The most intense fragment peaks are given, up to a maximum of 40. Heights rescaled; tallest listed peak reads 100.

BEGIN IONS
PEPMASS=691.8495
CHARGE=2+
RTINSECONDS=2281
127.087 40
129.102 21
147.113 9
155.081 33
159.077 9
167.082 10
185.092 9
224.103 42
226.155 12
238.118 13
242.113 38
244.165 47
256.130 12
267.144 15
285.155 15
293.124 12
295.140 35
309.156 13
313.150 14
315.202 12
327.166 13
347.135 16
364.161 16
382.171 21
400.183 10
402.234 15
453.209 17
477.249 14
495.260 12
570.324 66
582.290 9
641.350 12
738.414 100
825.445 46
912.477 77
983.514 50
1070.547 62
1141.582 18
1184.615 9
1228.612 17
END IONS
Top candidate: GPSASASSPAPASAPK - 0.99
Modified residues: none | Formula: C58H95N17O22 | Calculated monoisotopic mass: 1381.6838 Da | Mass error: +0.5 ppm | Explained intensity: 87% | Cleavages seen: 12 of 15 | Protein match: Neural cell adhesion molecule 1 (NCAM1, A0A1D5R867) | Protein positions: 879-894 | Organism: Macaca mulatta | Measured neutral mass: 1381.684 Da
Marked peaks: 127.087 [a2] | 129.102 [y1-18] | 147.113 [y1] | 155.081 [b2] | 159.077 [internal SA] | 167.082 [internal PS-18] | 185.092 [internal PS] | 224.103 [b3-18] | 226.155 [y2-18] | 238.118 [internal PSA-18] | 242.113 [b3] | 244.165 [y2] | 256.130 [internal PSA] | 285.155 [a4] | 295.140 [b4-18] | 313.150 [b4] | 315.202 [y3] | 327.166 [internal APAS] | 382.171 [b5-18] | 400.183 [b5] | 402.234 [y4] | 453.209 [b6-18] | 570.324 [y6] | 738.414 [y8] | 825.445 [y9] | 912.477 [y10] | 983.514 [y11] | 1070.547 [y12] | 1141.582 [y13] | 1228.612 [y14]

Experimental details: Species listed for the study: Macaca mulatta and Rattus norvegicus. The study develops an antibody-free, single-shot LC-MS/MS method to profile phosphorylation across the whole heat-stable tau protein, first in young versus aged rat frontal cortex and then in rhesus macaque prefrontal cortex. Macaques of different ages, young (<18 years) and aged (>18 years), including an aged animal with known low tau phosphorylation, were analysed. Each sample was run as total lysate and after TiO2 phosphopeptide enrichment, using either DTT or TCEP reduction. The sample: material: dorsolateral prefrontal cortex; time: 25.3 years of age; age group: aged; extract: heat-stable fraction, total lysate (unenriched). Digestion protease: trypsin. The mass spectrometer used for acquisition was Q Exactive.